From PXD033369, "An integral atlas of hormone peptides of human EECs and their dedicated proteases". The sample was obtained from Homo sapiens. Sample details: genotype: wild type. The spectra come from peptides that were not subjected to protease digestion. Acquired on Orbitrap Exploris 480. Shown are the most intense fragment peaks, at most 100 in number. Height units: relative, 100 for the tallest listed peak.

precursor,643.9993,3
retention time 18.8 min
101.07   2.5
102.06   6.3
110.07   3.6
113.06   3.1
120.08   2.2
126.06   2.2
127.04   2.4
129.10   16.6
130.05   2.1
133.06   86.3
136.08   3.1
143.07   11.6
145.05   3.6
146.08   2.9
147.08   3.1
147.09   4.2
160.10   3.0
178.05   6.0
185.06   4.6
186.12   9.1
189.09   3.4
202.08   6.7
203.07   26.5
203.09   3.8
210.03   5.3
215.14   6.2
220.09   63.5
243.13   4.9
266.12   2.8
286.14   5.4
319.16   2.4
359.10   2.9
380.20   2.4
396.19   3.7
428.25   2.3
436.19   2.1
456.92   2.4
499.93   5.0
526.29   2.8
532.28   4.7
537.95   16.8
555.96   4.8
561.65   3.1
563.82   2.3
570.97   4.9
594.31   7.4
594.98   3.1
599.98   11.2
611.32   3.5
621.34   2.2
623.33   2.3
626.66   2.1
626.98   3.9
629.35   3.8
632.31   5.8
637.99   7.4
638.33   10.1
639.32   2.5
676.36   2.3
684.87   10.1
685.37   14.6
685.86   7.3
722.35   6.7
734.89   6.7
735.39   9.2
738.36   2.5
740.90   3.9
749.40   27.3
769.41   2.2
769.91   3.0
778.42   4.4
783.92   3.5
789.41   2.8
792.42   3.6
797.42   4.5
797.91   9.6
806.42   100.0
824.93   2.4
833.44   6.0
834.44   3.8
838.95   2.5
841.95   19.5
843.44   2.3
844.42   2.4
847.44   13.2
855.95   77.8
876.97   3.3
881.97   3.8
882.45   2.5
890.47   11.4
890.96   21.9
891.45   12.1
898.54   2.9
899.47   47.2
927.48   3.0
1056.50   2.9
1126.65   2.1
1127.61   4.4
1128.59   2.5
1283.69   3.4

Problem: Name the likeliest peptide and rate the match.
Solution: LEGKKWRVENQENVSN [near certain]

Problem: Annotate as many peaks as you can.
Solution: Q immonium (101.07), E immonium (102.06), y1 (133.06), int. GK (186.12), y2-H2O (202.08), y2-NH3 (203.07), a2 (215.14), y2 (220.09), b2 (243.13), y3 (319.16), b4 (428.25), b9^2+ (563.82), precursor-H2O^3+ (637.99), precursor-NH3^3+ (638.33), b11-NH3^2+ (676.36), b11^2+ (684.87), b12^2+ (749.40), b13-NH3^2+ (797.91), b13^2+ (806.42), b14-NH3^2+ (847.44), b14^2+ (855.95), b15-H2O^2+ (890.47), b15-NH3^2+ (890.96), b15^2+ (899.47), b9 (1126.65)

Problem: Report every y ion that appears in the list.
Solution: y1, y2 and y3.

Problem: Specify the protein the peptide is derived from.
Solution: Adenylyl cyclase-associated protein 1 (CAP1, Q01518), residues 324 to 339.

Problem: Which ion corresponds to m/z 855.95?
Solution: That peak, m/z 855.95, is b14^2+: the first 14 residues (LEGKKWRVENQENV), charge 2+.

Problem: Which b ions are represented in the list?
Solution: b2, b4, b9, b11, b12, b13, b14 and b15.